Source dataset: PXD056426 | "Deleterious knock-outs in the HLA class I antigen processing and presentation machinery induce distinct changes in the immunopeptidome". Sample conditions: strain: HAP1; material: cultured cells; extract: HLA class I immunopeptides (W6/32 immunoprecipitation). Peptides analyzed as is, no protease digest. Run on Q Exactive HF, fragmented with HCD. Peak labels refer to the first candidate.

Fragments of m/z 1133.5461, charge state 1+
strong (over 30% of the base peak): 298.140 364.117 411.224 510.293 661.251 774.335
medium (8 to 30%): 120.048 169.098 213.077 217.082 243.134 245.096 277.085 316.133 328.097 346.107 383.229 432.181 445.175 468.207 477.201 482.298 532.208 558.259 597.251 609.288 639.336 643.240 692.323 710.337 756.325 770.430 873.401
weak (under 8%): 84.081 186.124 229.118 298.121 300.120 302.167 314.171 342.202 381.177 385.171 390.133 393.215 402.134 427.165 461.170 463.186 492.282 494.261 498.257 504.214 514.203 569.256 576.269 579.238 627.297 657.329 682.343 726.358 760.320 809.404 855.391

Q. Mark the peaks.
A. {"y7": 770.430, "b2 +SE": 217.082, "b3 +M[Oxidation]": 364.117, "b4 +P": 461.170, "b5 +A": 532.208, "b6 +E": 661.251, "b7 +I": 774.335, "b8 +V": 873.401, "y2-H2O": 243.134, "y3-H2O": 342.202, "b3-CH4SO": 300.120, "b5-CH4SO": 468.207, "b6-CH4SO": 597.251, "b6-H2O": 643.240, "b7-CH4SO": 710.337, "b7-H2O": 756.325, "b8-CH4SO": 809.404, "b8-H2O": 855.391, "a5": 504.214, "internal PAE": 298.140, "internal AEI": 314.171, "internal M[Oxidation]PA": 316.133, "internal PAEI": 411.224, "internal EM[Oxidation]PA": 445.175, "internal PAEIV": 510.293, "internal PAEIVE": 639.336}

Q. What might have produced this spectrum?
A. SEM[Oxidation]PAEIVEL (almost certain, 99%)